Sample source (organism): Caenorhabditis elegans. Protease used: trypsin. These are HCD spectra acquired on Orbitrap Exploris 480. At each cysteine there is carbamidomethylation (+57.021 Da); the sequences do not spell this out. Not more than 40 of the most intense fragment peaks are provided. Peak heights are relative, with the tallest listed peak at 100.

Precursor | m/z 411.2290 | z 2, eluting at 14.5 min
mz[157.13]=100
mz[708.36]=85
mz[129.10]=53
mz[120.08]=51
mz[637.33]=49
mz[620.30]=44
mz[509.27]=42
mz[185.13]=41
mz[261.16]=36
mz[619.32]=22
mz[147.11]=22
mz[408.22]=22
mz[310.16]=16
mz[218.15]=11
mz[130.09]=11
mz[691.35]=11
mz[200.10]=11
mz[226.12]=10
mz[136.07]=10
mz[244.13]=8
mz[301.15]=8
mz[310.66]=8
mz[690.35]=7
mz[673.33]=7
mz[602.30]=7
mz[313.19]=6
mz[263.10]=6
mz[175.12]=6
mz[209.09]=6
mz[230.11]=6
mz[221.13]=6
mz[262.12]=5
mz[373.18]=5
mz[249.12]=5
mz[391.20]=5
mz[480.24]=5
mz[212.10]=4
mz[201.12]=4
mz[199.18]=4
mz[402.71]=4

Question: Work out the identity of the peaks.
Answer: immonium F = 120.08; y1-H2O = 129.10; y1-NH3 = 130.09; y1 = 147.11; a2 = 157.13; b2 = 185.13; internal-AQ = 200.10; internal-QT-H2O = 212.10; internal-TF-CO = 221.13; internal-QT = 230.11; y2-NH3 = 244.13; internal-TF = 249.12; y2 = 261.16; internal-FN = 262.12; internal-AQT = 301.15; y5-H2O²⁺ = 310.16; b3 = 313.19; y3-NH3 = 391.20; p-NH3²⁺ = 402.71; y3 = 408.22; y4 = 509.27; y5-H2O = 619.32; y5-NH3 = 620.30; y5 = 637.33; y6-H2O = 690.35; y6 = 708.36

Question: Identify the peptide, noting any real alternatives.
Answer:
#1 LAQTFNK | 99%

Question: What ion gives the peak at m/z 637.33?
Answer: The ion at m/z 637.33 is y5, corresponding to the last 5 residues (QTFNK), charge 1+.